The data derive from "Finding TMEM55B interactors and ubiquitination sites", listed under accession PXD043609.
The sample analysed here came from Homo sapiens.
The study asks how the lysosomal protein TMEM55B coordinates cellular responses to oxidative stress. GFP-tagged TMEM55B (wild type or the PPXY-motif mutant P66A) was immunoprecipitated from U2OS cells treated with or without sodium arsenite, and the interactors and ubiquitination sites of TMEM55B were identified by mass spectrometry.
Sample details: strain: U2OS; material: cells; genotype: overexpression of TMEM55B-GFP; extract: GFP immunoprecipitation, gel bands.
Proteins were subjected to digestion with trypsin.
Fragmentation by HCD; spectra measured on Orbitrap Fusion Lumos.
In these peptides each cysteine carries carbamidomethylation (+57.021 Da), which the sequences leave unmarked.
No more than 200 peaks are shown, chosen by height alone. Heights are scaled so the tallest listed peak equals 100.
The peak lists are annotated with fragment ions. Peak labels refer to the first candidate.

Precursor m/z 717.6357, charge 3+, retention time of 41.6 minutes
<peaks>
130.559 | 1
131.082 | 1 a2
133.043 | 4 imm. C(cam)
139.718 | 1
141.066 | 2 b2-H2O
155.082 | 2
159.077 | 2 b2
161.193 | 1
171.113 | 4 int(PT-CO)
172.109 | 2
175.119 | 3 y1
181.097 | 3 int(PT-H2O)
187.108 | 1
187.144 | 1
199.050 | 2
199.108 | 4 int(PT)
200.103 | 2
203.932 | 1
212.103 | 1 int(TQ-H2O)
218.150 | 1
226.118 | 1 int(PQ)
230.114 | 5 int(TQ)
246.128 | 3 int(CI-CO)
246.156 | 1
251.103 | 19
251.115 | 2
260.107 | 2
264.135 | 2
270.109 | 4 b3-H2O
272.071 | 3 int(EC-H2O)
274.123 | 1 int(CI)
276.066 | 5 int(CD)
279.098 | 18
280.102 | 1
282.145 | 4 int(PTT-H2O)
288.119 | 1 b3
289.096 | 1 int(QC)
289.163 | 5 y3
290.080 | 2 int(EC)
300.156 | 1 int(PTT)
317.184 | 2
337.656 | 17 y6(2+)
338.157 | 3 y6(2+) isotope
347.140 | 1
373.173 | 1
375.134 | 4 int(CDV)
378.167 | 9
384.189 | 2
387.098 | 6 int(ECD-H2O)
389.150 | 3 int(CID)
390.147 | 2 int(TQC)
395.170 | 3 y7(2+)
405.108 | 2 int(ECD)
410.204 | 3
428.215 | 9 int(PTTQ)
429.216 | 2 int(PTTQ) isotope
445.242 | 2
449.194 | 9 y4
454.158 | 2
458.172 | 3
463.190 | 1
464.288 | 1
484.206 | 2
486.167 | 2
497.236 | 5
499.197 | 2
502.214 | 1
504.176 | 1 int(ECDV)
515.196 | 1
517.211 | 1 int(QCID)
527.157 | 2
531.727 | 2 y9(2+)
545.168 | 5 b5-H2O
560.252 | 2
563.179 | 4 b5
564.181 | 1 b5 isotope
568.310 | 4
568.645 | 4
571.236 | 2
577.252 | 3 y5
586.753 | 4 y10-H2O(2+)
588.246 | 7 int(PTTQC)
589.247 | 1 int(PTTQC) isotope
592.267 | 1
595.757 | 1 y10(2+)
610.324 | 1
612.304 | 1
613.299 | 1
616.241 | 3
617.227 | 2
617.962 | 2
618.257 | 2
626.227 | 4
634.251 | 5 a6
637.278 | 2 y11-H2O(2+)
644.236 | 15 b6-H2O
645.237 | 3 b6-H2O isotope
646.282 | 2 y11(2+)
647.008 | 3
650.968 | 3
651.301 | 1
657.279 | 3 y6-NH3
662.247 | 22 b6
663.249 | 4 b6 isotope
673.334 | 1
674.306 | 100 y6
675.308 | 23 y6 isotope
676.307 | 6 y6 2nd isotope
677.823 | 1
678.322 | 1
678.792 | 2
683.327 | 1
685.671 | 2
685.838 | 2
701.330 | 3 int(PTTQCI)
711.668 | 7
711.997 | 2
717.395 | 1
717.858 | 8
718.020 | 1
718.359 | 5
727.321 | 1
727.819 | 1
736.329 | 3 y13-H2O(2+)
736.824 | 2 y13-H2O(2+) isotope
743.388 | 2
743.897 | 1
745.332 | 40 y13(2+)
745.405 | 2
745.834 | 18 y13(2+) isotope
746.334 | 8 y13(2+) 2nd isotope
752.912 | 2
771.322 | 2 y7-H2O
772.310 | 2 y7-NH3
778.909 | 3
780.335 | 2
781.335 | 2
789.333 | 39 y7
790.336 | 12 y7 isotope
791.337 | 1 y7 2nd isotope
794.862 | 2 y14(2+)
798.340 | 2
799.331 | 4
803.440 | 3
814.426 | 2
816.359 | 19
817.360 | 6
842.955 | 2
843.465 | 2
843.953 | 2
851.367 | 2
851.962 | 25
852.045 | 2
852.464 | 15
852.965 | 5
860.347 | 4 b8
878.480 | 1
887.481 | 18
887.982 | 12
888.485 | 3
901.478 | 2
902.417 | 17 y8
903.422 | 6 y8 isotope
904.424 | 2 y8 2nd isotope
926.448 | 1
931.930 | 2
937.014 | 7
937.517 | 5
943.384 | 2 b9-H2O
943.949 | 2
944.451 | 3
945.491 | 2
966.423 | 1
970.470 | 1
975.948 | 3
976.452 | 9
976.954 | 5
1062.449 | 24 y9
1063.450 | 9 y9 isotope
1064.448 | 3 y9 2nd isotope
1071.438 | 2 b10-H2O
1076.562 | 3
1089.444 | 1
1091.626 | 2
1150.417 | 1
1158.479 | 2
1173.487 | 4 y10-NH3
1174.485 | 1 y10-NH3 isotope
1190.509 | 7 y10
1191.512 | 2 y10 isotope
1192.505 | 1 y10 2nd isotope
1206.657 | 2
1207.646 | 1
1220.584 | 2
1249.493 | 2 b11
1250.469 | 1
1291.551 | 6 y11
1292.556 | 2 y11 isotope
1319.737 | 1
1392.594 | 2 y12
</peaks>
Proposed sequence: GTECDVPTTQCIDPQCGGR (confident, 99%)
Mods: only the fixed ones | Formula: C83H135N27O34S3 | Theoretical neutral mass: 2149.8827 Da | Cleavages seen: 15 of 18 | Protein's organism: Homo sapiens | Order not fixed by the main ion series: G1-T2, C4-D5